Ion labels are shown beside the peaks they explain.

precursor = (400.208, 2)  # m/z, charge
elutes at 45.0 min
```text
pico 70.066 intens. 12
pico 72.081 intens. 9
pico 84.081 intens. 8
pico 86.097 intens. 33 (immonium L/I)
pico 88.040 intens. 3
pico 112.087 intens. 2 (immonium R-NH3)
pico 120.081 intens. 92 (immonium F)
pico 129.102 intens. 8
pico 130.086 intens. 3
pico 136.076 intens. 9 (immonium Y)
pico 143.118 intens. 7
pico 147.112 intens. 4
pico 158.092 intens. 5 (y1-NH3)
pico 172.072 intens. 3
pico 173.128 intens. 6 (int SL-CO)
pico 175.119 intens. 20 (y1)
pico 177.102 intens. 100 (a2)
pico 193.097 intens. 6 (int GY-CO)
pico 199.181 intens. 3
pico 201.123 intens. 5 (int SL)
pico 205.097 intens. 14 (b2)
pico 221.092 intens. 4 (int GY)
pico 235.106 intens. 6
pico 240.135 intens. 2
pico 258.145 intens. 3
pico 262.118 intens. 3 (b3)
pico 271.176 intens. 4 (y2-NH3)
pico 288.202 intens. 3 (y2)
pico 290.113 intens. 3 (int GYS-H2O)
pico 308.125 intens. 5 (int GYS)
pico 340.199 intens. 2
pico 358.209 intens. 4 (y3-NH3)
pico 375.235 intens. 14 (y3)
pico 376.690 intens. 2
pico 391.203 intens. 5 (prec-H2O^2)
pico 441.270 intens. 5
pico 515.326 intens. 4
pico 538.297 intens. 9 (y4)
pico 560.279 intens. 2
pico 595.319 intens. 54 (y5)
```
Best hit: GFGYSLR - 0.99
PTMs: none | Chemical formula: C37H54N10O10 | Monoisotopic mass: 798.4024 Da | Matched intensity: 82% | Bonds covered: 5 of 6 | Organism: Dreissena polymorpha | Neutral mass: 798.401 Da

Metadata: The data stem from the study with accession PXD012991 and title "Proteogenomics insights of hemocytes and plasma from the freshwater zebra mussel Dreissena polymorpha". Taxonomy: Dreissena polymorpha. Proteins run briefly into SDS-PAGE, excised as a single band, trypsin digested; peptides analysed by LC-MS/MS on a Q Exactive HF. enzyme=trypsin.